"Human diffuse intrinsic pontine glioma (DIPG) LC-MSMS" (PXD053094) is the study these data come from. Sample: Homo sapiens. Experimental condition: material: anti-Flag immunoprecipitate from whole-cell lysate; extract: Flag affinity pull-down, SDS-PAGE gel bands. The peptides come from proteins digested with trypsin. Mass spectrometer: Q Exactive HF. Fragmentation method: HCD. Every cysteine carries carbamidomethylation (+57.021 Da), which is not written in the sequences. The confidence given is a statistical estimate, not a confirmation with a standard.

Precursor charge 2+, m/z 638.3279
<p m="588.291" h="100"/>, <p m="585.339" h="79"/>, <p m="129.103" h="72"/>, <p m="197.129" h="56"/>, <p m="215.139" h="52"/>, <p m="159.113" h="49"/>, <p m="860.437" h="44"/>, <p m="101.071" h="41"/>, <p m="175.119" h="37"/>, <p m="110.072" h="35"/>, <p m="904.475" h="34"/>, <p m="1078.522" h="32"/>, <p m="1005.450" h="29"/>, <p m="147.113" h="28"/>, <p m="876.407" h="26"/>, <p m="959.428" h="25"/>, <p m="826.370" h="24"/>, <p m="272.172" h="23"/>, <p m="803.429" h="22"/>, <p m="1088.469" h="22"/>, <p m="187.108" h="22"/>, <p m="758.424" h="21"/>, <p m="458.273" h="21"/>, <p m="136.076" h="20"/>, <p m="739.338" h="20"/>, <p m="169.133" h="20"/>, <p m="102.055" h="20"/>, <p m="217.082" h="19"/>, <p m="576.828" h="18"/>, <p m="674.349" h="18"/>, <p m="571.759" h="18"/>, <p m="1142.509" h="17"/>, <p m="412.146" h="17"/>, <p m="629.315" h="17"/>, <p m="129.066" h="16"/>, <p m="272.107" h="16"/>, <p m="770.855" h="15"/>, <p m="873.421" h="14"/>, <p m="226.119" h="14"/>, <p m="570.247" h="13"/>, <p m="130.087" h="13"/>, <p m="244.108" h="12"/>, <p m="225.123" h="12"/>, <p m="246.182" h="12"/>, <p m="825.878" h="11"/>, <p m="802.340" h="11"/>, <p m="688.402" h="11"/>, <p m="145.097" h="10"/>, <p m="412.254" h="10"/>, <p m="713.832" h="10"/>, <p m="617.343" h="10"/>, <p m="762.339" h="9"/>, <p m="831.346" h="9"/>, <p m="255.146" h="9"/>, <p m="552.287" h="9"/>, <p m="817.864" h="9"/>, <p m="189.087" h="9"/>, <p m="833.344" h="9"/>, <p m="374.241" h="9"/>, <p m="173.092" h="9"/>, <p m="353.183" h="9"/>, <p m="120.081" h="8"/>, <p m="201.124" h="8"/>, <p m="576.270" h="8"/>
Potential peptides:
* TADKGWQNSIR - 0.90
PTMs: none; Molecular formula: C54H86N18O18; Intensity explained: 14%; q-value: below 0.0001; Measured neutral mass: 1274.641 Da; Residues whose order the peaks leave open: T1-A2, D3-K4, Q7-I10
Marked peaks: [(101.071, "imm Q"), (145.097, "a2"), (173.092, "b2"), (175.119, "y1"), (552.287, "y9 2+"), (617.343, "y5"), (629.315, "p-H2O 2+"), (803.429, "y6"), (860.437, "y7")]